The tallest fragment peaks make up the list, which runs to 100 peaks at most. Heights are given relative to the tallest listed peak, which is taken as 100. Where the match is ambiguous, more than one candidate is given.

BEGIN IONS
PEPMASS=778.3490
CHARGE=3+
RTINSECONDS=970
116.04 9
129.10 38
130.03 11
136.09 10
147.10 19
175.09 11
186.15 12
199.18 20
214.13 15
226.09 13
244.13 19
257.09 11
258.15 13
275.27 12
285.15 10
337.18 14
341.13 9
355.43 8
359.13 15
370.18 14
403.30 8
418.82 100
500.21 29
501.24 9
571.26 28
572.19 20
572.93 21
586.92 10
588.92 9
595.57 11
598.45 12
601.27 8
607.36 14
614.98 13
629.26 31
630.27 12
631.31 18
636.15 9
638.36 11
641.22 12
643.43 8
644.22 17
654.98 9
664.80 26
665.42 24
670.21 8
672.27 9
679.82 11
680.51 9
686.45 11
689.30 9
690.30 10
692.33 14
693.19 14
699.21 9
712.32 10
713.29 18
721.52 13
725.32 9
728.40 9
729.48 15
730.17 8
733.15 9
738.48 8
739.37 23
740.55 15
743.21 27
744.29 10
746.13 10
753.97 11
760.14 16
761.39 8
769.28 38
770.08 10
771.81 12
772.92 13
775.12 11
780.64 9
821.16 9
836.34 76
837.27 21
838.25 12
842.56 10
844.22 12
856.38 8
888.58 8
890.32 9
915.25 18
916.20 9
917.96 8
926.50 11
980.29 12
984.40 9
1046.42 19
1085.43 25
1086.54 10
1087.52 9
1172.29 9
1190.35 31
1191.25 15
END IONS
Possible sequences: {"RNDNDDDDDDPPLPPAAPQQK": "firm"}
Monoisotopic mass: 2332.0204 Da | Precursor mass error: +2.1 ppm | Bonds covered: 10 of 20 | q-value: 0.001 | Observed mass: 2332.025 Da | Stretches of unproven order: R1-N2, D3-D6, P12-L13, P15-A16, A17-P18
Fragment assignments: [(418.82, "y8++"), (836.34, "y8"), (129.10, "a1 or y1-H2O"), (1190.35, "b10"), (500.21, "y4 or b4"), (571.26, "y5"), (739.37, "y7"), (837.27, "y8 isotope"), (147.10, "y1"), (644.22, "b11++"), (1191.25, "b10 isotope"), (258.15, "y2-NH3"), (275.27, "y2"), (257.09, "y2-H2O"), (595.57, "b10++"), (136.09, "b2++"), (1172.29, "b10-H2O"), (730.17, "b6"), (403.30, "y3")]

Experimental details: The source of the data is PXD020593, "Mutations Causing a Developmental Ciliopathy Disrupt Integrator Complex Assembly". Species in the dataset: Drosophila melanogaster and Homo sapiens. Enzymatic digestion was performed using trypsin. MS instrument: Orbitrap Fusion. Fragments were measured at unit resolution, so match them within 0.5 m/z.